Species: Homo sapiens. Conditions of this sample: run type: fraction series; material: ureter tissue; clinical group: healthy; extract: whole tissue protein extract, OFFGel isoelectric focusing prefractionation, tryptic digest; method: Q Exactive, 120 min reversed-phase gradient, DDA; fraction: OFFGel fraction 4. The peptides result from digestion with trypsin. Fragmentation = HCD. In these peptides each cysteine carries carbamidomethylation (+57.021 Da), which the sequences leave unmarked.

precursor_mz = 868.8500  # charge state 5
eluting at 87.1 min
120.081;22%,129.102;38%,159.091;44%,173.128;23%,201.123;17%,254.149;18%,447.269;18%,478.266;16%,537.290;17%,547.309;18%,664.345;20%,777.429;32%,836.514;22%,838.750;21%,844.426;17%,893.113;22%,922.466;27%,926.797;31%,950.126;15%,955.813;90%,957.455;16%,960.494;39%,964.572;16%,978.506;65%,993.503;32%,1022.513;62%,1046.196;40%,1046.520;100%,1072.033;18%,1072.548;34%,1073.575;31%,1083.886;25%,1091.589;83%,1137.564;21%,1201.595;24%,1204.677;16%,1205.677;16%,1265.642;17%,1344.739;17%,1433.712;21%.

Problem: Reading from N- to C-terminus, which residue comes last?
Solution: That is lysine (K).

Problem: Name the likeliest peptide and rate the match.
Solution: KYSVWIGGSILASLSTFQQMWISKQEYDEAGPSIVHRK
Confidence in the match: 99%
Competing matches: nothing close

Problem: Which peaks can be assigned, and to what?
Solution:
F immonium	120.081
y1-18	129.102
W immonium	159.091
int(SI-28)	173.128
int(SI)	201.123
y8^2	447.269
b4	478.266
b10-18^2	537.290
y10^2	547.309
b5	664.345
b6	777.429
y7	836.514
y22^3	893.113
y16^2	922.466
y23^3	926.797
y24^3	955.813
b9-18	960.494
y9	964.572
b9	978.506
y25^3	993.503
y26^3	1022.513
y27^3	1046.196
b10-18	1073.575
y28^3	1083.886
b10	1091.589
y19^2	1137.564
y20^2	1201.595
b11	1204.677
b11 13C	1205.677
y21^2	1265.642
b13-18	1344.739